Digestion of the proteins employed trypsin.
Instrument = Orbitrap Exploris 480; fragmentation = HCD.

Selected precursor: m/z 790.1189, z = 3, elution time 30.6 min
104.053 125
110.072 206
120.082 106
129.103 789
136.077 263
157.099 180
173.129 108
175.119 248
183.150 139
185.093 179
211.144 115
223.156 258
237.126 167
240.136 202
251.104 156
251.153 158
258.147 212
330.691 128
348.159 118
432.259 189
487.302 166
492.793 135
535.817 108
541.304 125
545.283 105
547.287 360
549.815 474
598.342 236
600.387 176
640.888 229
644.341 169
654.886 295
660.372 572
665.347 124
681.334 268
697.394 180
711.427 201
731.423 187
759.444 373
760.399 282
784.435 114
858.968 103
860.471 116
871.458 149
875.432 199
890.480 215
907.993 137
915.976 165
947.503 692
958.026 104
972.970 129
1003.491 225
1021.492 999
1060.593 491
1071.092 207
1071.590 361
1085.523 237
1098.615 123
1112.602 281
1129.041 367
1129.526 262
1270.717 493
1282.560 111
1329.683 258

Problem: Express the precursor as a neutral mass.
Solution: In daltons, 2367.335, from (m/z − 1.00728) × 3.

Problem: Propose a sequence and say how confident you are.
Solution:
- KVNIVVHGHNPLLSEMIVAAAR - 0.99

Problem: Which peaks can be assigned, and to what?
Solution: 104.053: imm. M, 110.072: imm. H, 175.119: y1, 211.144: b2-NH3, 487.302: y5, 492.793: b9++, 541.304: b10-NH3++, 549.815: b10++, 598.342: b11++, 600.387: y6, 654.886: b12++, 711.427: b13++, 731.423: y7, 784.435: precursor-NH3+++, 860.471: y8, 907.993: y17++, 947.503: y9, 1060.593: y10, 1071.092: y20++, 1071.590: y20++ M+1, 1098.615: b10, 1270.717: y12

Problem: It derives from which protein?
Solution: Carbon monoxide dehydrogenase (SAMN02745219_00981, A0A1M6DNC7, Desulfofundulus thermosubterraneus), residues 276 to 297.

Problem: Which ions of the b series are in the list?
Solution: b9, b10, b11, b12 and b13.

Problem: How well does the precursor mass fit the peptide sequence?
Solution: The error is +5.9 ppm relative to the theoretical m/z of 790.1142.

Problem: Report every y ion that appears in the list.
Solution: y1, y5, y6, y7, y8, y9, y10, y12, y17 and y20.